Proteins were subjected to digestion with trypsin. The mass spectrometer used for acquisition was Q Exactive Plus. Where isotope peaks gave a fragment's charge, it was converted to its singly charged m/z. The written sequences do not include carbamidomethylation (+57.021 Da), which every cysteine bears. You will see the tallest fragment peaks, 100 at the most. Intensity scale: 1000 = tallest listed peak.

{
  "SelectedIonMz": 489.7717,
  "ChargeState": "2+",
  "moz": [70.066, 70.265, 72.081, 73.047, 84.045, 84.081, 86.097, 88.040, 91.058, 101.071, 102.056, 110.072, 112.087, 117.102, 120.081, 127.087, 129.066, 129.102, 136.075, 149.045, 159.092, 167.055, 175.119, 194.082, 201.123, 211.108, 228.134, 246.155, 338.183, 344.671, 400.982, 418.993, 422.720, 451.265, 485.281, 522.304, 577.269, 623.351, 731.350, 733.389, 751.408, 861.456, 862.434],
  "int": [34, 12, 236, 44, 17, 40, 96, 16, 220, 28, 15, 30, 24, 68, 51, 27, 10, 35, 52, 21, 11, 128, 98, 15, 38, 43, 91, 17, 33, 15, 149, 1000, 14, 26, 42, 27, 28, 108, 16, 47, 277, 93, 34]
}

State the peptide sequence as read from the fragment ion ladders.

Neutral mass 977.529 Da (precursor m/z 489.7717, 2+).

y ladder, read from the C-terminal end, beginning with water plus a proton (19.018):
y1 175.119: +156.101 = R
y2 338.183: +163.064 = Y
y3 451.265: +113.082 = L/I
y4 522.304: +71.039 = A
y5 623.351: +101.047 = T
y6 751.408: +128.057 = Q
Subtract the last y ion from the whole peptide (MH+): 227.13 = a gap that fits A + R, or L/I + N, or Q + V (order open)

These steps get as far as [227.13]QTALYR, leaving the gaps open. Any L could be I.

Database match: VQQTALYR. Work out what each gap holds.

227.13 Da is VQ, whose residues add up to 227.127.
Its calculated mass is 977.529 Da, and the precursor gives 977.529.

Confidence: very strong, 99%
Matched peaks: y1 = 175.119; y2 = 338.183; y3 = 451.265; y4 = 522.304; y5 = 623.351; y6 = 751.408; b2 = 228.134; y7-H2O = 861.456; y7-NH3 = 862.434; b2-NH3 = 211.108; V immonium = 72.081; Q-NH3 immonium = 84.045; L/I immonium = 86.097; Q immonium = 101.071; R-NH3 immonium = 112.087; Y immonium = 136.075